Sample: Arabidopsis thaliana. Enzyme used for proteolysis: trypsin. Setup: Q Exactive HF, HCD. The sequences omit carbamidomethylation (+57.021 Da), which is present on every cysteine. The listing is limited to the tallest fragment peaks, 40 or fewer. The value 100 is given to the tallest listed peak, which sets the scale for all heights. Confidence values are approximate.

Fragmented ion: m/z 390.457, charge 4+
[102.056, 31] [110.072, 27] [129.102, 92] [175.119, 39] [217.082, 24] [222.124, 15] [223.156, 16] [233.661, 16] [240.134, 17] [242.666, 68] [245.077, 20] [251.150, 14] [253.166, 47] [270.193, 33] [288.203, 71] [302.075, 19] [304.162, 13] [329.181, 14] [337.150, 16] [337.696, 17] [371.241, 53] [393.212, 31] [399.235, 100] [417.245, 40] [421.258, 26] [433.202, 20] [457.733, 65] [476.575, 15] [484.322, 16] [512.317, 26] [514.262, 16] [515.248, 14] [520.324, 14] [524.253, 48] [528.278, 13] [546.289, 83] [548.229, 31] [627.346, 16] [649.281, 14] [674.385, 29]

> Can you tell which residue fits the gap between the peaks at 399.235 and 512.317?
With a residue mass of 113.084, leucine or isoleucine (L/I) matches the gap of 113.082.

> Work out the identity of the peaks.
  175.119 y1
  288.203 y2
  417.245 y3
  546.289 y4
  674.385 y5
  337.696 y5++
  524.253 y8++
  270.193 b2
  399.235 b3
  512.317 b4
  627.346 b5
  528.278 y4-H2O
  329.181 y5-NH3++
  393.212 y6-H2O++
  457.733 y7-H2O++
  515.248 y8-H2O++
  253.166 b2-NH3
  371.241 a3
  484.322 a4
  217.082 int DE-CO
  245.077 int DE
  514.262 int RELD
  102.056 Imm-E

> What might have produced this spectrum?
1. LRELDEEKEELR (99%)

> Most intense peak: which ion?
The ion observed at m/z 399.235 is b3. It represents the first 3 residues (LRE), charge 1+.

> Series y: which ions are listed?
y1, y2, y3, y4, y5 and y8.

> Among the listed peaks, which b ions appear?
b2, b3, b4 and b5.